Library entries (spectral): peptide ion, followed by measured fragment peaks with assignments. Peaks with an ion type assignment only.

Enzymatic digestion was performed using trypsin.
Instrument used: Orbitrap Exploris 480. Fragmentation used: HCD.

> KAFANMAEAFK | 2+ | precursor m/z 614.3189
101.108	9	a1
120.081	29	imm F
129.103	100	y1-H2O
130.087	12	y1-NH3
147.114	23	y1
183.113	6	b2-NH3
200.140	10	b2
294.184	11	y2
365.221	16	y3
494.264	9	y4
565.307	9	y5
605.319	6	parent-H2O++
605.806	16	parent-NH3++
696.345	10	y6
810.384	18	y7
863.413	14	b8
881.425	28	y8
934.449	17	b9
1028.493	53	y9
1081.522	6	b10
1099.528	45	y10
Match confidence: 0.99